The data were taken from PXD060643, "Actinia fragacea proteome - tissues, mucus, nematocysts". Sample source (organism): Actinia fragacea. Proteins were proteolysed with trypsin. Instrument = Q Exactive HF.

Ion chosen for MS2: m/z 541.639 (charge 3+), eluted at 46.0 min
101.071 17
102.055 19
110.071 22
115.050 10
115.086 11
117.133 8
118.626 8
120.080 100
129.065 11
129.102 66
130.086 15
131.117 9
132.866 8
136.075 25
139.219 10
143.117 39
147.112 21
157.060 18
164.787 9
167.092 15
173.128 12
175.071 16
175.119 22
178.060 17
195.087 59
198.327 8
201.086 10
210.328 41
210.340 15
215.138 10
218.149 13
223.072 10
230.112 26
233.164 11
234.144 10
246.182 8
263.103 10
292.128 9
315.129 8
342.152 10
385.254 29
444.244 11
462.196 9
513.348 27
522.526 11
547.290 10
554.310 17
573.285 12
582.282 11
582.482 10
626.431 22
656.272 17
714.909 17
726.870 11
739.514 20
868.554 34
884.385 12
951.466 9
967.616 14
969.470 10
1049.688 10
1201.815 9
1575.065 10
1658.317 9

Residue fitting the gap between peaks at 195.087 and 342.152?
A gap of 147.065 fits phenylalanine (F), residue mass 147.068.

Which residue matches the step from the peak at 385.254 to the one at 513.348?
For a gap of 128.094, the match is lysine (K), with residue mass 128.095.

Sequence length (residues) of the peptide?
The peptide has 14 residues.

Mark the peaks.
175.119 -> y1 +R, 385.254 -> y3 +PI, 513.348 -> y4 +K, 626.431 -> y5 +L, 739.514 -> y6 +L, 868.554 -> y7 +E, 967.616 -> y8 +V, 714.909 -> y12++, 195.087 -> b2 +GH, 342.152 -> b3 +F, 656.272 -> b6 +DQA, 884.385 -> b8 +VE, 167.092 -> a2, 315.129 -> DQA internal, 462.196 -> FDQA internal, 101.071 -> imm. Q, 102.055 -> imm. E, 110.071 -> imm. H, 120.080 -> imm. F

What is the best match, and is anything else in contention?
1. GHFDQAVELLKPIR (confidence 99%)

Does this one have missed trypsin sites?
No missed sites.

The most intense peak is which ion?
Identity of m/z 120.080: imm. F - the immonium ion of phenylalanine.

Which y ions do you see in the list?
y1, y3, y4, y5, y6, y7, y8 and y12.

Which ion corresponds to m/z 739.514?
You are looking at y6 at m/z 739.514, which corresponds to the last 6 residues (LLKPIR), charge 1+.